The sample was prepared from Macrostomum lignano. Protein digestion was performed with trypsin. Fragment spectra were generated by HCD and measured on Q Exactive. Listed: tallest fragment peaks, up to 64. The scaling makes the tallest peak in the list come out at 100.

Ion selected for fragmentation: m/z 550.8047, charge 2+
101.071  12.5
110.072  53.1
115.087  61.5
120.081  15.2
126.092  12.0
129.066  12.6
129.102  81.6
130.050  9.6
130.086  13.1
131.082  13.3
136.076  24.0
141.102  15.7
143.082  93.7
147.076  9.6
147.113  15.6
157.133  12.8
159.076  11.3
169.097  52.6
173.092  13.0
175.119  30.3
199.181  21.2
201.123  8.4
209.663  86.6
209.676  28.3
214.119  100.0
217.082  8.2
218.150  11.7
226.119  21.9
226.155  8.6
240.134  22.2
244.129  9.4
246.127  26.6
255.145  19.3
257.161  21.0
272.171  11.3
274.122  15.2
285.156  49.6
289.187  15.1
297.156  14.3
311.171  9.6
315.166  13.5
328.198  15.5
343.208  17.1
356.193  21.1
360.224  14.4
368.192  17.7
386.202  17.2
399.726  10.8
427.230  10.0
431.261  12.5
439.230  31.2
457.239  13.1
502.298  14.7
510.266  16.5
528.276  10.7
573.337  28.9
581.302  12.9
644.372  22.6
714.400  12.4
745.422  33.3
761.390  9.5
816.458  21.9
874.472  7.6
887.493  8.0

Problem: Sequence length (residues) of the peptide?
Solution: 14 residues.

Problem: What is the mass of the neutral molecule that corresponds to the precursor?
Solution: Taking the proton mass 1.00728 off the m/z and then multiplying by 2 gives 1099.595 Da.

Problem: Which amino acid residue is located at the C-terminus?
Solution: K, that is, lysine.

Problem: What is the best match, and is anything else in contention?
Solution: AAAAATAAAAAAAK
Posterior probability: 99%
Lower-ranked matches: nothing close

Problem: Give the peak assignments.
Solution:
214.119 b3
143.082 b2
129.102 y1-H2O
115.087 a2
285.156 b4
745.422 y9
439.230 b6-H2O
573.337 y7
644.372 y8
226.119 AAT-H2O internal
816.458 y10
356.193 b5
257.161 a4
510.266 b7-H2O
147.113 y1
328.198 a5
289.187 y3
502.298 y6
360.224 y4
315.166 AAAT internal
130.086 y1-NH3
457.239 b6
173.092 AT internal
581.302 b8-H2O
431.261 y5
218.150 y2
399.726 y10-H2O++
528.276 b7
244.129 AAT internal
201.123 y2-NH3
887.493 y11

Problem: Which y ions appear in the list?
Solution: y1, y2, y3, y4, y5, y6, y7, y8, y9, y10 and y11.